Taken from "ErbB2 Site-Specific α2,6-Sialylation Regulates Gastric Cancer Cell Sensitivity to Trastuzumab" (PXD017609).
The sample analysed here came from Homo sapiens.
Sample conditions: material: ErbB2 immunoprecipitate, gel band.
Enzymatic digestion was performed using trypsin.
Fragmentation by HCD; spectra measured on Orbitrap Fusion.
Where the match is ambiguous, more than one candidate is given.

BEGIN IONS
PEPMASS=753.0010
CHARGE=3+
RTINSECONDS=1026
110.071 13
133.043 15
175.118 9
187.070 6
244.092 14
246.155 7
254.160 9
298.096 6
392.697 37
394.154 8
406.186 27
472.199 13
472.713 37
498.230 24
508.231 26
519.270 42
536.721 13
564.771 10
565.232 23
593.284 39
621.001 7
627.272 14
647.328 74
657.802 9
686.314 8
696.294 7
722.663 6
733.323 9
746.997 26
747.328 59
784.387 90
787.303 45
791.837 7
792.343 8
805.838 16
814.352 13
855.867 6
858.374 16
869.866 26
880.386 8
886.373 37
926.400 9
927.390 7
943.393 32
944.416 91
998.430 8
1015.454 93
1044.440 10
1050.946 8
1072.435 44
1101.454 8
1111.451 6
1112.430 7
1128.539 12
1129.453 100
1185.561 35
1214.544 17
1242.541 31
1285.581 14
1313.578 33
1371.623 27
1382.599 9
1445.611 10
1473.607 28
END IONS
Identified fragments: 175.118 (y(1)), 246.155 (y(2)), 406.186 (y(3)), 519.270 (y(4)), 647.328 (y(5)), 784.387 (y(6)), 392.697 (y(6)^2), 944.416 (y(7)), 472.713 (y(7)^2), 1015.454 (y(8)), 508.231 (y(8)^2), 1128.539 (y(9)), 564.771 (y(9)^2), 1185.561 (y(10)), 593.284 (y(10)^2), 657.802 (y(11)^2), 1371.623 (y(12)), 686.314 (y(12)^2), 880.386 (y(15)^2), 1050.946 (y(18)^2), 254.160 (b(2)), 498.230 (b(4)), 627.272 (b(5)), 787.303 (b(6)), 394.154 (b(6)^2), 886.373 (b(7)), 943.393 (b(8)), 472.199 (b(8)^2), 1072.435 (b(9)), 536.721 (b(9)^2), 1129.453 (b(10)), 565.232 (b(10)^2), 1242.541 (b(11)), 1313.578 (b(12)), 1473.607 (b(13)), 805.838 (b(14)^2), 869.866 (b(15)^2), 926.400 (b(16)^2), 927.390 (y(7)-NH3), 998.430 (y(8)-NH3), 1111.451 (b(10)-H2O), 1112.430 (b(10)-NH3), 858.374 (a(7)), 1044.440 (a(9)), 1101.454 (a(10)), 1214.544 (a(11)), 1285.581 (a(12)), 1445.611 (a(13)), 746.997 (precursor-H2O^3), 747.328 (precursor-NH3^3), 187.070 (internal-GE), 244.092 (internal-GEG), 298.096 (internal-C[+57.0215]H), 110.071 (imm(H)), 133.043 (imm(C(cam)))
Likeliest peptide: RPEDEC[+57.0215]VGEGLAC[+57.0215]HQLC[+57.0215]AR (0.99)
Modified residues: carbamidomethylation on C6, carbamidomethylation on C13 and carbamidomethylation on C17; Formula: C89H145N31O32S3; Mass error: -1.0 ppm; Explained intensity: 95%; Bond coverage: 17 of 18; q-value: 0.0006; From protein: Receptor tyrosine-protein kinase erbB-2 (ERBB2, P04626); Position in protein: 499-517; Protein's organism: Homo sapiens; Termini: one end was not made by the enzyme; Order taken from the database: E3-D4